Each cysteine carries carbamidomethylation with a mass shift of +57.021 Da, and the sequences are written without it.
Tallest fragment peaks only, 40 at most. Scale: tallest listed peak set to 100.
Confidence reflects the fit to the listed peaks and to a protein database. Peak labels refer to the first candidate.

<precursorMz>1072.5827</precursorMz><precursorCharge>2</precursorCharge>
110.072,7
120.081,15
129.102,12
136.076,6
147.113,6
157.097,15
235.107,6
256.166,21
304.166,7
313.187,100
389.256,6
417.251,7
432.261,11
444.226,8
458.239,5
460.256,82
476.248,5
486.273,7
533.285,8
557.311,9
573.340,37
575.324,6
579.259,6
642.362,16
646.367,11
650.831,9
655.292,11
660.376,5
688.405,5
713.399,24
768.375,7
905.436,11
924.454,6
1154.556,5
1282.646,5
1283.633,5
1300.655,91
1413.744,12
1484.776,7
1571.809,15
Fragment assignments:
imm. H 110.072
imm. F 120.081
a1 129.102
imm. Y 136.076
y1 147.113
b1 157.097
b2 256.166
int(VGF) 304.166
b3 313.187
int(VGFI) 417.251
a4 432.261
b4 460.256
int(PANIH) 533.285
b5 573.340
b6-H2O 642.362
int(PANIHI) 646.367
y11(2+) 650.831
y5 655.292
b6 660.376
b7-H2O 713.399
y6 768.375
y7 905.436
y11-H2O 1282.646
y11-NH3 1283.633
y11 1300.655
y12 1413.744
y13 1484.776
y14 1571.809
Peptide: [+43.0058]-LVGFISAIPANIHIYDTEK
Confidence in the match: fairly high
Molecular formula: C99H154N24O29; Precursor mass error: +9.1 ppm; Matched intensity: 88%; From protein: Glycylpeptide N-tetradecanoyltransferase 1 (NMT1, P30419); Residues: 222-240; Protein's organism: Homo sapiens; Neutral mass: 2143.151 Da

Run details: The sample was prepared from Homo sapiens. The sample: material: cell line; strain: SNU119. Protein cleavage by trypsin. The technique used to fragment the peptides was HCD.